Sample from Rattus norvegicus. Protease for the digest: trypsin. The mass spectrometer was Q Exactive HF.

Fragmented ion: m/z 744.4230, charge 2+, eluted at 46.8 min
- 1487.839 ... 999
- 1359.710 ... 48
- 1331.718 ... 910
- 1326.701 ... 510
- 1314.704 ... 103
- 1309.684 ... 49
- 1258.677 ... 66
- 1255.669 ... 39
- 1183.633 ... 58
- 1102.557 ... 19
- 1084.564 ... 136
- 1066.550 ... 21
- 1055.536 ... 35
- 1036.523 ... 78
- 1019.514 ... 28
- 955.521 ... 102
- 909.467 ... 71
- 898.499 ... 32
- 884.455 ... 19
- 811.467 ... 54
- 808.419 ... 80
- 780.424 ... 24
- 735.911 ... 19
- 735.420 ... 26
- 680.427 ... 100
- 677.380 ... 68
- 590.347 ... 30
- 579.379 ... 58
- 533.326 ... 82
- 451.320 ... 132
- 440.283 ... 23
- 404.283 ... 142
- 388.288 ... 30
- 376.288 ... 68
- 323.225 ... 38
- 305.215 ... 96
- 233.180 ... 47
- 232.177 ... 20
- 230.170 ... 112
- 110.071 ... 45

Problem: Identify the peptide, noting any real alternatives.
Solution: (+304.21)-VEGSMTQK(+304.21) (prob. 0.99)

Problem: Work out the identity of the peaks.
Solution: y1 at 451.320; y2 at 579.379; y3 at 680.427; y4 at 811.467; y5 at 898.499; y6 at 955.521; y7 at 1084.564; b1 at 404.283; b2 at 533.326; b3 at 590.347; b4 at 677.380; b5 at 808.419; b6 at 909.467; y7-H2O at 1066.550; b7-H2O at 1019.514; a1 at 376.288; a5 at 780.424; precursor-H2O(2+) at 735.420; precursor-NH3(2+) at 735.911; precursor at 1487.839; intact tag at 305.215